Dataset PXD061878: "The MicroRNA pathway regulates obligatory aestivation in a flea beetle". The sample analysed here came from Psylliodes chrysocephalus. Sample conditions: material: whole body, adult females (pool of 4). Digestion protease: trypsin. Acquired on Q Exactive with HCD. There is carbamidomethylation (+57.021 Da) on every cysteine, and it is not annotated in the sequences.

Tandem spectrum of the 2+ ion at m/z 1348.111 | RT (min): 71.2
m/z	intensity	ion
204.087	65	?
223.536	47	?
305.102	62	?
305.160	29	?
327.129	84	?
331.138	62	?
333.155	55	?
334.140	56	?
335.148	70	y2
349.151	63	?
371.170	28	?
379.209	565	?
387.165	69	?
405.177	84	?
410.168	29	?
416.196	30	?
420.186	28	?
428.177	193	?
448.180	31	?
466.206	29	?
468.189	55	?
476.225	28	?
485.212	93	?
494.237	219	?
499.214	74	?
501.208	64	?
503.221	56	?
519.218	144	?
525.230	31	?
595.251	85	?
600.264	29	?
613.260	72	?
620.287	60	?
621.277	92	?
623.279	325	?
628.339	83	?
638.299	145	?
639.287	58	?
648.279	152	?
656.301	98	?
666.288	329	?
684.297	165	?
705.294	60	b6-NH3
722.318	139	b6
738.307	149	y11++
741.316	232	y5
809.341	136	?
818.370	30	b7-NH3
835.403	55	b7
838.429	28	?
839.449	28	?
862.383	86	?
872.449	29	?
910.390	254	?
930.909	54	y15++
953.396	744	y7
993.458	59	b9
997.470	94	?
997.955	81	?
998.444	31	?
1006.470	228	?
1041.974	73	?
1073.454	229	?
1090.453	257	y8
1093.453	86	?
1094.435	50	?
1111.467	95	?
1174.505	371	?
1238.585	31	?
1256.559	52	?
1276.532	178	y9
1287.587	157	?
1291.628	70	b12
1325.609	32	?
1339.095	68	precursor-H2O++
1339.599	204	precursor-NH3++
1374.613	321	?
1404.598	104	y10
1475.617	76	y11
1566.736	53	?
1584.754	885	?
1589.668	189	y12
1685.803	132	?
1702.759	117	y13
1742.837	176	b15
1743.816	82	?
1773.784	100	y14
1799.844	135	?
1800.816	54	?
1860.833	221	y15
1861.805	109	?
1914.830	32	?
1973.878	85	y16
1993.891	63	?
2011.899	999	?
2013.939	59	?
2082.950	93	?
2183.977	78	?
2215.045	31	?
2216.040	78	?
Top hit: AIMENYISALNAQWHPDCFVCR - near certain
Monoisotopic mass: 2694.2141 Da
Share of listed intensity explained: 27%
Cleavages seen: 12 of 21
From protein: LIM zinc-binding domain-containing protein (PSYICH_LOCUS10856, A0A9P0GD05)
Taxon: Psylliodes chrysocephalus